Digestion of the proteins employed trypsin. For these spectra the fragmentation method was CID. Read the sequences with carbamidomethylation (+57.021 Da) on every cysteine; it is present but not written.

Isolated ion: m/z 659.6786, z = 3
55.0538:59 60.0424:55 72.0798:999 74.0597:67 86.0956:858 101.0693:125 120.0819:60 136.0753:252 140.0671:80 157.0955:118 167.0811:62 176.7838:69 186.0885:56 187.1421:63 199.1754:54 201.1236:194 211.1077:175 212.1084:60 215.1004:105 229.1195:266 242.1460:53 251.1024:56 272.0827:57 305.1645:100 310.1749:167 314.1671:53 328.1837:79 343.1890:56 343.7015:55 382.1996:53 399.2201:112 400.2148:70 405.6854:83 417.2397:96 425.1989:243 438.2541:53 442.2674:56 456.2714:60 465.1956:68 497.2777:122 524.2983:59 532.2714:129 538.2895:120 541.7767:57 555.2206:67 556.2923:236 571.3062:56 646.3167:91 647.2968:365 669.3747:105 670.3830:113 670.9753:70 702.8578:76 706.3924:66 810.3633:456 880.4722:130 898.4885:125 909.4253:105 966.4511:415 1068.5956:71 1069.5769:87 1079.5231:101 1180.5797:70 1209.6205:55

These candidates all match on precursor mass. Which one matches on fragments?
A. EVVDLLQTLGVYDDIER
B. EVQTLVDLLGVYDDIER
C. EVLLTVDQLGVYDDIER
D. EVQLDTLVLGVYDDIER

Answer: A (EVVDLLQTLGVYDDIER). Match counts for b and y ions: 15 for A, 13 for B, 11 for C and 11 for D.

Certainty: 99%
Identified fragments:
  72.0798 imm. V
  74.0597 imm. T
  86.0956 imm. L/I
  101.0693 imm. Q
  136.0753 imm. Y
  157.0955 internal GV
  201.1236 a2
  211.1077 b2-H2O
  212.1084 b2-H2O 13C
  215.1004 internal VD
  229.1195 b2
  310.1749 b3-H2O
  314.1671 internal VVD
  328.1837 b3
  400.2148 y3-NH3
  405.6854 y6++
  417.2397 y3
  425.1989 b4-H2O
  532.2714 y4
  538.2895 b5-H2O
  556.2923 b5
  646.3167 y11-NH3++
  647.2968 y5
  669.3747 b6
  702.8578 y12-NH3++
  810.3633 y6
  880.4722 b8-H2O
  898.4885 b8
  909.4253 y7
  966.4511 y8
  1068.5956 b10
  1079.5231 y9
  1180.5797 y10